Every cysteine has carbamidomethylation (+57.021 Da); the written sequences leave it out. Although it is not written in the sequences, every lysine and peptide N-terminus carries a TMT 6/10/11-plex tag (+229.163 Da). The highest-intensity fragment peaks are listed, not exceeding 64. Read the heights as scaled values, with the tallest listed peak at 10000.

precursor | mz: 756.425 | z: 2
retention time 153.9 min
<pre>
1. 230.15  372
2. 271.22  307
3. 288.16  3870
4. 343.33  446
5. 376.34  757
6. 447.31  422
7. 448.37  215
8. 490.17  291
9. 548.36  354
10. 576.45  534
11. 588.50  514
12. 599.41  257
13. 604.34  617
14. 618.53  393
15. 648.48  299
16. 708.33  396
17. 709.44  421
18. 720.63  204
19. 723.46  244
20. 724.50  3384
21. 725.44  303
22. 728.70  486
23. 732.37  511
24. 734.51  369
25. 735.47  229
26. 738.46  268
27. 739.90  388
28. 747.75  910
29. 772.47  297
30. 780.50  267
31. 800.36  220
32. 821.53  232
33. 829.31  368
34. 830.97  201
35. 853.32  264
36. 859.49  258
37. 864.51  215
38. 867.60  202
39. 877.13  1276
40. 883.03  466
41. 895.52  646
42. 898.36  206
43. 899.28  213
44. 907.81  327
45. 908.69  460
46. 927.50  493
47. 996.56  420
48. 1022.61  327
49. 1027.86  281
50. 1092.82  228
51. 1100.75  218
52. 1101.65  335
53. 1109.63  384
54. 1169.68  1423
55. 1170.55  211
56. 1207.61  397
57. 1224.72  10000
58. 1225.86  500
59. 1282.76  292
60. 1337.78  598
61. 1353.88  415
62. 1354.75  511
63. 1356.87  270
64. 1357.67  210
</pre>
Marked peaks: [(288.16, "y_2"), (780.50, "y_6"), (1022.61, "y_8"), (1169.68, "y_9"), (343.33, "b_1"), (604.34, "b_3"), (732.37, "b_4"), (895.52, "b_5"), (996.56, "b_6"), (1109.63, "b_7"), (1224.72, "b_8"), (1337.78, "b_9"), (271.22, "y_2-NH3"), (599.41, "y_5-H2O"), (1207.61, "b_8-NH3"), (576.45, "a_3"), (747.75, "precursor-H2O++"), (1170.55, "y_9 M+1"), (1225.86, "b_8 M+1")]
Plausible peptides: {"IFNQYTLDLR": "confident"}
Modifications: only the fixed ones; Molecular formula: C67[13C]4H111N16[15N]O19; Calculated mass: 1510.8347 Da; Precursor neutral mass: 1510.835 Da

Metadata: The sample derives from Homo sapiens. Recorded for this sample: run type: fraction series; strain: Jurkat; material: cells; health: T-cell acute lymphoblastic leukemia cell line; time: 4 hours; tmt channels: vehicle (DMSO) x3, ALV1 1 µM, ALV2 1 µM; fraction: 22. The sample was digested using trypsin. The instrument in this experiment was Orbitrap Fusion Lumos; ions were fragmented by CID. Fragment masses are of low resolution, good to about 0.5 m/z.